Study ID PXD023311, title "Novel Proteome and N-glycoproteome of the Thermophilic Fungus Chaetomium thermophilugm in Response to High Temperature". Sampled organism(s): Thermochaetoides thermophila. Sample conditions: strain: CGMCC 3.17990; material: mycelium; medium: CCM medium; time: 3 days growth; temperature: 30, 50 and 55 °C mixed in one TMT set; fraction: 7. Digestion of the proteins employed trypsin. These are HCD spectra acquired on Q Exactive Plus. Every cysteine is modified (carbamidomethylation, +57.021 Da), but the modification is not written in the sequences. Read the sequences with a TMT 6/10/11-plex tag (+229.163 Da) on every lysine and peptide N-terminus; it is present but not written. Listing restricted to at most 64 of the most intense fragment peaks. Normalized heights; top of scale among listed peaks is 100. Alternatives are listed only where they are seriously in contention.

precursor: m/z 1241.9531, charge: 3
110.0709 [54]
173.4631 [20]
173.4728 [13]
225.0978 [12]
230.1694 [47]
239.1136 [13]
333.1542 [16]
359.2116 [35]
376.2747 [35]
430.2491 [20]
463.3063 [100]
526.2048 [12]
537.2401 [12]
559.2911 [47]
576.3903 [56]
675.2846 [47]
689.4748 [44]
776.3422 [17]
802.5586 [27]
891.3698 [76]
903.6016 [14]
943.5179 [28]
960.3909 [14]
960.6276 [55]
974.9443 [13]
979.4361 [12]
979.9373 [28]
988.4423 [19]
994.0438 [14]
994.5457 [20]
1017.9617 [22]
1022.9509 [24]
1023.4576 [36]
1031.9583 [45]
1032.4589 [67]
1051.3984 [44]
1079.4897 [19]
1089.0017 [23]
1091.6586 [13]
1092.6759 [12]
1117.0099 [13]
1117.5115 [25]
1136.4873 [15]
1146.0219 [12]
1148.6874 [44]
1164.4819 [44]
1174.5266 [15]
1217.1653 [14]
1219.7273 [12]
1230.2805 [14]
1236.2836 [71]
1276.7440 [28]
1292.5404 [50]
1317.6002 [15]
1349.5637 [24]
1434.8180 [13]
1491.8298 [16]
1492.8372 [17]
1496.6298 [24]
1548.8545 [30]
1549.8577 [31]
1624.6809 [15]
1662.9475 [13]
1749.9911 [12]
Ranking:
1. EAEGCDCLQGFQITHSLGGGTGAGMGTLLISK: 0.99
Formula: C152[13C]8H261N41[15N]2O52S3 | Precursor mass error: -2.6 ppm | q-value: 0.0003 | Protein match: Tubulin beta chain (CTHT_0041050, G0SA54) | Organism: Chaetomium thermophilum | Observed mass: 3722.837 Da | Stretches of unproven order: G4-C5, G20-T21
Annotated peaks: imm(H) = 110.0709, internal-HS = 225.0978, intact tag = 230.1694, internal-TH = 239.1136, internal-QGF = 333.1542, b_1 = 359.2116, y_1 = 376.2747, b_2 = 430.2491, y_2 = 463.3063, b_3 = 559.2911, y_3 = 576.3903, y_4 = 689.4748, b_5 = 776.3422, y_5 = 802.5586, b_6 = 891.3698, y_6 = 903.6016, y_18(2+) = 943.5179, y_7 = 960.6276, b_15-H2O(2+) = 979.4361, b_15-NH3(2+) = 979.9373, b_15(2+) = 988.4423, y_19(2+) = 994.0438, y_19(2+) M+1 = 994.5457, b_16-H2O(2+) = 1022.9509, b_16-H2O(2+) M+1 = 1023.4576, b_16(2+) = 1031.9583, b_16(2+) M+1 = 1032.4589, b_7 = 1051.3984, b_17-H2O(2+) = 1079.4897, y_8 = 1091.6586, b_18(2+) = 1117.0099, b_18(2+) M+1 = 1117.5115, a_8 = 1136.4873, y_9 = 1148.6874, b_8 = 1164.4819, y_10 = 1219.7273, parent-NH3(3+) = 1236.2836, y_11 = 1276.7440, b_9 = 1292.5404, b_10 = 1349.5637, y_13 = 1434.8180, y_14 = 1491.8298, y_14 M+1 = 1492.8372, b_11 = 1496.6298, y_15 = 1548.8545, y_15 M+1 = 1549.8577, b_12 = 1624.6809